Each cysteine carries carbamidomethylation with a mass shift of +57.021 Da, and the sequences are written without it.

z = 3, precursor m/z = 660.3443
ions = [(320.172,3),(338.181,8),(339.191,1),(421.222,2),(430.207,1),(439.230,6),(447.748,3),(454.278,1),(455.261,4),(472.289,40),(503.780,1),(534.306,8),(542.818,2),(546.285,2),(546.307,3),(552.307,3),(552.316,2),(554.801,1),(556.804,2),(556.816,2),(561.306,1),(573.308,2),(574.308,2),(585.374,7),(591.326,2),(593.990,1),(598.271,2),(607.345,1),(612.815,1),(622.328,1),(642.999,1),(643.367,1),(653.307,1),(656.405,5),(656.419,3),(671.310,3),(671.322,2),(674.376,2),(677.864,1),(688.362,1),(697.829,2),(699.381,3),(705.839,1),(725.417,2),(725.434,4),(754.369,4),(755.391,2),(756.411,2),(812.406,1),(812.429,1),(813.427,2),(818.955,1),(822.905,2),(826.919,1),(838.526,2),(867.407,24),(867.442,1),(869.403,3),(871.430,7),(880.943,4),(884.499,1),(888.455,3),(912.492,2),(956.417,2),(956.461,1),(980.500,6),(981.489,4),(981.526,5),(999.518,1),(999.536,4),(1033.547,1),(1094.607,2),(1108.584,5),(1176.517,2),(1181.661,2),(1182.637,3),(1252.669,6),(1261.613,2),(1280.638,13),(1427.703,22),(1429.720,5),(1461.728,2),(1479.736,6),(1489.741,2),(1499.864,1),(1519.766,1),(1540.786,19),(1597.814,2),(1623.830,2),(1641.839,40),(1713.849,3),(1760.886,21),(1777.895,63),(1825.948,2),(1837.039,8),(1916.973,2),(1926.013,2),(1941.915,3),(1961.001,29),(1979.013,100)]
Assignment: TPDHMALVYGDVKLTYR - 0.70
Explained peaks:
338.181,y_2
439.230,y_3
552.316,y_4
447.748,y_7++
699.381,y_12++
1427.703,b_13
1540.786,b_14
1641.839,b_15
320.172,y_2-H2O
421.222,y_3-H2O
534.306,y_4-H2O
756.411,y_13-NH3++
705.839,b_13-NH3++
1623.830,b_15-H2O
812.406,b_15-H2O++
1979.013,p

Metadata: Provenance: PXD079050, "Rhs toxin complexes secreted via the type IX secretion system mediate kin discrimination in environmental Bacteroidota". The specimen is from Chryseobacterium nematophagum. Sample details: material: culture supernatant (secreted proteins); time: overnight culture; extract: TCA precipitation. Digested with trypsin. Instrument for these spectra: timsTOF HT.